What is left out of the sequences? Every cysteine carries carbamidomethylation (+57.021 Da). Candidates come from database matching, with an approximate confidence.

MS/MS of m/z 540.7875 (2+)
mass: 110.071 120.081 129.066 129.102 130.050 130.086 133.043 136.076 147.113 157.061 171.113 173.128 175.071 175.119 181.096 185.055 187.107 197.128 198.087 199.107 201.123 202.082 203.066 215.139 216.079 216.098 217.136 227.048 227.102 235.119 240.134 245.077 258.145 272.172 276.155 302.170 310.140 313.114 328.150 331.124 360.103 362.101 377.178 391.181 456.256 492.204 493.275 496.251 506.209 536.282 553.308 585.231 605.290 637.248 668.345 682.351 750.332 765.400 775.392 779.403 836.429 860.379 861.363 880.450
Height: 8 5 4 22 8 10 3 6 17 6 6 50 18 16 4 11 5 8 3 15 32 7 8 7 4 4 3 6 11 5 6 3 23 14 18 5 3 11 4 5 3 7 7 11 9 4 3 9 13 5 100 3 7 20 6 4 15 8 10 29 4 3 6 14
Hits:
#1 TVTPEPPSPR: secure
PTMs: none | Elemental formula: C47H77N13O16 | Calculated monoisotopic mass: 1079.5611 Da
Peak annotations: {"175.119": "y1+", "272.172": "y2+", "456.256": "y4+", "553.308": "y5+", "682.351": "y6+", "779.403": "y7+", "880.450": "y8+", "201.123": "b2+", "302.170": "b3+", "536.282": "y5-NH3+", "173.128": "a2+", "310.140": "int. TPE-H2O", "328.150": "int. TPE", "605.290": "int. PEPPSP"}

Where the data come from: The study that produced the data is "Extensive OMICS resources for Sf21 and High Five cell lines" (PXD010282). Species listed for the study: Spodoptera frugiperda and Trichoplusia ni. Experimental condition: strain: Sf21; material: cells; extract: tryptic peptides, high pH reversed-phase prefractionated; method: MaxQuant Andromeda peak list, HCD FTMS. The protease here was trypsin. Charge deconvolution was applied to those fragments whose charge was readable.